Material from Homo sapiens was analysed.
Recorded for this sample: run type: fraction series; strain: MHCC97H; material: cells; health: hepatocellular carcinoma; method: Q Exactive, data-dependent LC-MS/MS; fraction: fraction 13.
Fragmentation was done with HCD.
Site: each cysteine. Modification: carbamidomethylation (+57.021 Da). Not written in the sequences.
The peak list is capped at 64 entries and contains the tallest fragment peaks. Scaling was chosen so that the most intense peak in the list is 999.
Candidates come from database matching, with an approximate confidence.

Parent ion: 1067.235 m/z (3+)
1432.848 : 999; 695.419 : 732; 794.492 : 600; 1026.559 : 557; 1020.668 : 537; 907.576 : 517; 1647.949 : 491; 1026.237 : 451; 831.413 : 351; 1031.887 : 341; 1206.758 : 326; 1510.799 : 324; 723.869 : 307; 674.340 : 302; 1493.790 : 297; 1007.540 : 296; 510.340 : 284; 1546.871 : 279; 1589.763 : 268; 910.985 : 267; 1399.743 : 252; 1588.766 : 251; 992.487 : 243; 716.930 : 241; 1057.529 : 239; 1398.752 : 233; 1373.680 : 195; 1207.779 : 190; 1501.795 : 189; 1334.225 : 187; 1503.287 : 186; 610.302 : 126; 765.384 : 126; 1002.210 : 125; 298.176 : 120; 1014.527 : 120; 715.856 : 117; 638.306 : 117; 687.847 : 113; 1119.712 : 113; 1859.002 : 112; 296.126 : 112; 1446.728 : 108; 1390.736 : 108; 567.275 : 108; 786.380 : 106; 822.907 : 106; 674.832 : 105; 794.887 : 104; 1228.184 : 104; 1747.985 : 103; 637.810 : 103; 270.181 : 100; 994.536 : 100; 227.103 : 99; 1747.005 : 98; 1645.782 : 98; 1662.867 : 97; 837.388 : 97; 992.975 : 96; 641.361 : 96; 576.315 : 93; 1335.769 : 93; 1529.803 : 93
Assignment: (+42.01)-M(+15.99)ITEGGVSINHQQVTNPESVLIVGQHILK
Estimated probability: 90%
Competing matches: -
Elemental formula: C139H231N39O45S | Monoisotopic mass: 3198.6707 Da | Matched intensity: 40% | Cleavages seen: 13 of 28 | Neutral mass: 3198.683 Da | Order not fixed by the main ion series: M1-T3, G5-Q13, P17-E18, G24-Q25, H26-K29
Peak identities:
1432.848 : 999 y13; 695.419 : 732 y6; 794.492 : 600 y7; 1026.559 : 557 unassigned; 1020.668 : 537 y9; 907.576 : 517 y8; 1647.949 : 491 y15; 1026.237 : 451 unassigned; 831.413 : 351 unassigned; 1031.887 : 341 unassigned; 1206.758 : 326 y11; 1510.799 : 324 unassigned; 723.869 : 307 unassigned; 674.340 : 302 unassigned; 1493.790 : 297 unassigned; 1007.540 : 296 unassigned; 510.340 : 284 y4; 1546.871 : 279 y14; 1589.763 : 268 unassigned; 910.985 : 267 unassigned; 1399.743 : 252 unassigned; 1588.766 : 251 unassigned; 992.487 : 243 unassigned; 716.930 : 241 y13²⁺; 1057.529 : 239 unassigned; 1398.752 : 233 y26²⁺; 1373.680 : 195 unassigned; 1207.779 : 190 unassigned; 1501.795 : 189 unassigned; 1334.225 : 187 y25²⁺; 1503.287 : 186 unassigned; 610.302 : 126 unassigned; 765.384 : 126 unassigned; 1002.210 : 125 unassigned; 298.176 : 120 unassigned; 1014.527 : 120 unassigned; 715.856 : 117 unassigned; 638.306 : 117 unassigned; 687.847 : 113 unassigned; 1119.712 : 113 y10; 1859.002 : 112 unassigned; 296.126 : 112 unassigned; 1446.728 : 108 unassigned; 1390.736 : 108 unassigned; 567.275 : 108 unassigned; 786.380 : 106 unassigned; 822.907 : 106 unassigned; 674.832 : 105 unassigned; 794.887 : 104 unassigned; 1228.184 : 104 unassigned; 1747.985 : 103 unassigned; 637.810 : 103 unassigned; 270.181 : 100 int. IVG; 994.536 : 100 unassigned; 227.103 : 99 unassigned; 1747.005 : 98 y16; 1645.782 : 98 unassigned; 1662.867 : 97 unassigned; 837.388 : 97 unassigned; 992.975 : 96 unassigned; 641.361 : 96 unassigned; 576.315 : 93 unassigned; 1335.769 : 93 unassigned; 1529.803 : 93 unassigned